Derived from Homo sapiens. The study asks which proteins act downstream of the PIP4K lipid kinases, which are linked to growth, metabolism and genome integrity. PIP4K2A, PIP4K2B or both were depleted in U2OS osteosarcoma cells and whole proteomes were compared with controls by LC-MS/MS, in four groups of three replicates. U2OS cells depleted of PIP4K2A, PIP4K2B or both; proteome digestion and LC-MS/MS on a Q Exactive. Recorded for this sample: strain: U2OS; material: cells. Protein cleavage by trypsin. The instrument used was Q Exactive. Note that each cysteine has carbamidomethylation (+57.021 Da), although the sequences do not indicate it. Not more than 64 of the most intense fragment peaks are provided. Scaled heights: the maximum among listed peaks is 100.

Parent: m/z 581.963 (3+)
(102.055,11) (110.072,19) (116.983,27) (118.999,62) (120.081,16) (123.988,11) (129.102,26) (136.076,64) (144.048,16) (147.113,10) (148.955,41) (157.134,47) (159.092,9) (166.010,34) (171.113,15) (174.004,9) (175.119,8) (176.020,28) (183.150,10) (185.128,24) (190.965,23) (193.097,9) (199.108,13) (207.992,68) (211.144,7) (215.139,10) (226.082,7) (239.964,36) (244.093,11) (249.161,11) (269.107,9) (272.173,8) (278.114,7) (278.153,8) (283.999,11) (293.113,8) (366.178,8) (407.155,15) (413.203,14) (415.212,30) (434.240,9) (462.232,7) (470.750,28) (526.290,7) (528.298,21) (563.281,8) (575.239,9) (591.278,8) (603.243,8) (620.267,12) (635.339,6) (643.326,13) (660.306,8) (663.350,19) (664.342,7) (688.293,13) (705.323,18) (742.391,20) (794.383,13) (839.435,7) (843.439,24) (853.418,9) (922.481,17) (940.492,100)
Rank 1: LAGGYENVPTVDIHMK (secure, 99%)
PTMs: none; Theoretical neutral mass: 1742.8662 Da; Explained intensity: 50%; Bond coverage: 12 of 15; From protein: Multifunctional procollagen lysine hydroxylase and glycosyltransferase LH3 (PLOD3, O60568)
What each peak is: imm(E) (102.055) | imm(H) (110.072) | y1-18 (129.102) | imm(Y) (136.076) | y1 (147.113) | a2 (157.134) | b2 (185.128) | int(GGY) (278.114) | y2 (278.153) | int(DIH) (366.178) | int(YEN) (407.155) | int(PTVD) (413.203) | y3 (415.212) | a5 (434.240) | b5 (462.232) | y8^2 (470.750) | int(PTVDI) (526.290) | y4 (528.298) | a6 (563.281) | b6 (591.278) | y5 (643.326) | int(PTVDIH) (663.350) | b7-17 (688.293) | b7 (705.323) | y6 (742.391) | y7 (843.439) | y8-18 (922.481) | y8 (940.492)